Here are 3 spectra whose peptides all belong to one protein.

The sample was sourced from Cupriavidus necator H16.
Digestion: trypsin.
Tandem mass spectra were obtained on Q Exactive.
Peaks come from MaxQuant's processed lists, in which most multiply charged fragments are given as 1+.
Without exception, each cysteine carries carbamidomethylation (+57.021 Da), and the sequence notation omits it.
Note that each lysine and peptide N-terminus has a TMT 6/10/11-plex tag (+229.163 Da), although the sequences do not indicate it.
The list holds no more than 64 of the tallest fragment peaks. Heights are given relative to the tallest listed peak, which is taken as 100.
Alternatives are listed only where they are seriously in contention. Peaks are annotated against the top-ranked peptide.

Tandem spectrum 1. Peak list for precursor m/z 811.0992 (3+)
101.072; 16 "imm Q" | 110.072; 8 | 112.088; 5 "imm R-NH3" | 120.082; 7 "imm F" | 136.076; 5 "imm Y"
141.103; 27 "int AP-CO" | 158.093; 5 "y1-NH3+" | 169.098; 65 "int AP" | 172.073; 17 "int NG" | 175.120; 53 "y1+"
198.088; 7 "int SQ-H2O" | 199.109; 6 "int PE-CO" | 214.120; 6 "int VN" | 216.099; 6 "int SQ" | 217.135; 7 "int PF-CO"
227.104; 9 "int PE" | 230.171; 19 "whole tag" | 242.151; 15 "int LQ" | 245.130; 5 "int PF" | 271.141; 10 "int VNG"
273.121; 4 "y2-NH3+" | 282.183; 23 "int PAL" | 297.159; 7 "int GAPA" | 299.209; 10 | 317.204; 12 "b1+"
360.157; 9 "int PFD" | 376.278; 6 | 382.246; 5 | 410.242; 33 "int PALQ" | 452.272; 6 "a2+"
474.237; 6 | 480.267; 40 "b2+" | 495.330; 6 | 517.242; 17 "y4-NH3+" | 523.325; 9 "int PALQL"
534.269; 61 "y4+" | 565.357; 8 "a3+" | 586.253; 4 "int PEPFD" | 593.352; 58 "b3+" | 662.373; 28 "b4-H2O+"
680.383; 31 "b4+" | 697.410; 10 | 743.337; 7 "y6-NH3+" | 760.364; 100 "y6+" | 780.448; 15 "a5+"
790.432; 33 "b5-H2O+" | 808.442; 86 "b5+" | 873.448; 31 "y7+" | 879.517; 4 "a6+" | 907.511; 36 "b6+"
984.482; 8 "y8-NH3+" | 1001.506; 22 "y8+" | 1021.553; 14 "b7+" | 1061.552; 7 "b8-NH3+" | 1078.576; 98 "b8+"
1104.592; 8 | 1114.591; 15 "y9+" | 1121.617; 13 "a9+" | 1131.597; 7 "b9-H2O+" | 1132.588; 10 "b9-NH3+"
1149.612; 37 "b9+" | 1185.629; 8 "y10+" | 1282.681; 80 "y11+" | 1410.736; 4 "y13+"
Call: SYLSQVNGAPALQLPEPFDR, probability 0.99

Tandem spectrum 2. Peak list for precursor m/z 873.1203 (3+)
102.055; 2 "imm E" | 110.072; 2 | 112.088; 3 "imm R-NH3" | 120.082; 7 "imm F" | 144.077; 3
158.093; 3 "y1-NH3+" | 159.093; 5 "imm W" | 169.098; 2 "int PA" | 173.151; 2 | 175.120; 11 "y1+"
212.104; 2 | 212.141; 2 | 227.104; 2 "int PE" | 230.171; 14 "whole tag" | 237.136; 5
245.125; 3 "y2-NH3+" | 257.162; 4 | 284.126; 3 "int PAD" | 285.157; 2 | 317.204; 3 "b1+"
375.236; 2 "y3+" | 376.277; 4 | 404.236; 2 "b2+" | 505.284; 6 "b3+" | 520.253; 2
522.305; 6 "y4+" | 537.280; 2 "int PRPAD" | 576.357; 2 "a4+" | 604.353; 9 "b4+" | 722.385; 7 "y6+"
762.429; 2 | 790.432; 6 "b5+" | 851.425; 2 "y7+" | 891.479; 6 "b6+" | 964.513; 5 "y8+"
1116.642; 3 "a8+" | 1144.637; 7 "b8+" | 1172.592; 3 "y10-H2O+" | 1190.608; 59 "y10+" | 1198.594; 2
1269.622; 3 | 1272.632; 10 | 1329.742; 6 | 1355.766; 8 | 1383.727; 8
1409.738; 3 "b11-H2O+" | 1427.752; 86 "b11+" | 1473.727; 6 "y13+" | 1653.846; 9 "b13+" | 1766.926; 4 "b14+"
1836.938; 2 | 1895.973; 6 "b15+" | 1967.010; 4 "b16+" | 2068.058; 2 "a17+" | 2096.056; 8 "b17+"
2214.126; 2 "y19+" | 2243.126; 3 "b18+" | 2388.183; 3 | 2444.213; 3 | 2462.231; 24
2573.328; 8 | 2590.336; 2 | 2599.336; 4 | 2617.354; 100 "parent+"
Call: SSTVWTPRPADPELEAEFLSR, probability 0.99

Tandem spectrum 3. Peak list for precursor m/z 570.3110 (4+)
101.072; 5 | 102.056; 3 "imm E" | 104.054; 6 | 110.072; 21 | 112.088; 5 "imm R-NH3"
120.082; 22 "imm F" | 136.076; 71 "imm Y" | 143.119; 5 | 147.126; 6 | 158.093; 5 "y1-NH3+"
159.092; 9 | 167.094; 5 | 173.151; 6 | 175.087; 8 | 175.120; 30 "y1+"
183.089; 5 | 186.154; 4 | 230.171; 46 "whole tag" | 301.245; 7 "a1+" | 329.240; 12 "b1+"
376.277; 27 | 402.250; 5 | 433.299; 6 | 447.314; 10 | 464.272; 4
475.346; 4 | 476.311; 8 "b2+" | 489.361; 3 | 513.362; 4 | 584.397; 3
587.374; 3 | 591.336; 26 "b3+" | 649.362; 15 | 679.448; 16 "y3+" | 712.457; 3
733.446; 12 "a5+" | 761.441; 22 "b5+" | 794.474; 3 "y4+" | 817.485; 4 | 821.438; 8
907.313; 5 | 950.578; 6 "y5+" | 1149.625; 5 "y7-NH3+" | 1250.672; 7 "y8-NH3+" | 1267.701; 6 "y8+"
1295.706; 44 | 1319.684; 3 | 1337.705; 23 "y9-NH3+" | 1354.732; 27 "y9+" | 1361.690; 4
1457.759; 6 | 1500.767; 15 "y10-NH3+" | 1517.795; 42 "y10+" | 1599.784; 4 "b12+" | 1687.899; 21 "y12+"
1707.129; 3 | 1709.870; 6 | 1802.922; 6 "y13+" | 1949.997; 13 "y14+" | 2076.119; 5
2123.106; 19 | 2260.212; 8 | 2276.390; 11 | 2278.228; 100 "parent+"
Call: VFDGLYSTSERDKFR, probability 0.99

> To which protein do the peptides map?
Outer membrane protein assembly factor BamC (bamC, Q0KCC5).

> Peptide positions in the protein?
VFDGLYSTSERDKFR (177-191), SSTVWTPRPADPELEAEFLSR (221-241), SYLSQVNGAPALQLPEPFDR (290-309).

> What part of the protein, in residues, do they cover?
The peptides include 56 of the 408 residues of the protein (14%).